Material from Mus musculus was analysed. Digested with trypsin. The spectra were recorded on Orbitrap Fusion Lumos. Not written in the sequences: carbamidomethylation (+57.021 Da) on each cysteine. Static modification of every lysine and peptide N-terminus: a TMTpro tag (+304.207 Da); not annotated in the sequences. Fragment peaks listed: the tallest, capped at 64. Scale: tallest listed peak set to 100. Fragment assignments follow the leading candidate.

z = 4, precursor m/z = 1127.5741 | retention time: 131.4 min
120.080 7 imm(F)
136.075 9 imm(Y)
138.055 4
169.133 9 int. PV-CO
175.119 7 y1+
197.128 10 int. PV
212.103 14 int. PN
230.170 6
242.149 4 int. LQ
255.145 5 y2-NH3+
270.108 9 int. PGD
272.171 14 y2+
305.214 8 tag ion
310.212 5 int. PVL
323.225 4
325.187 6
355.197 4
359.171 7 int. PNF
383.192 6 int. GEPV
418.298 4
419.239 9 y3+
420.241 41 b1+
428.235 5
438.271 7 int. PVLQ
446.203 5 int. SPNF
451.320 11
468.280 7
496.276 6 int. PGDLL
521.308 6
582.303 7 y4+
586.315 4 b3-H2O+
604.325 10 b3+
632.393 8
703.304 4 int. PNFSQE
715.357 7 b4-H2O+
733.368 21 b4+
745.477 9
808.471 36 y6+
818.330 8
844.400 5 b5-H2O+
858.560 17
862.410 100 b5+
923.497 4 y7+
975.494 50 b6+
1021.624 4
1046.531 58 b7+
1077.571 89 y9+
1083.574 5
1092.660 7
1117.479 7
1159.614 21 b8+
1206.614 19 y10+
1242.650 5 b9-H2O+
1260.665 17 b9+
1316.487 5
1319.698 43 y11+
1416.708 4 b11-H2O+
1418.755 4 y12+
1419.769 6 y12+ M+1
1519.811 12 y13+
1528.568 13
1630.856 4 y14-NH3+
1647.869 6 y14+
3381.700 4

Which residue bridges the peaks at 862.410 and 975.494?
Here the gap is 113.084, a match for leucine or isoleucine (L/I) with its residue mass of 113.084.

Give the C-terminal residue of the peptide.
Residue: arginine (R).

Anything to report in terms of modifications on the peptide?
The answer is no.

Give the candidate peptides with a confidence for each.
* DPSEELALTSSPNFSQEDLGEPVLQTVLEPGDLLYFPR (prob. 99%)

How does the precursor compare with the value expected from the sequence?
Computed m/z 1127.5736, giving +0.4 ppm error.

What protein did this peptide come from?
Ribosomal oxygenase 1 (Riox1, Q9JJF3), residues 326 to 363.

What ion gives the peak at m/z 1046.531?
Peak m/z 1046.531 -> b7+: the first 7 residues (DPSEELA), charge 1+.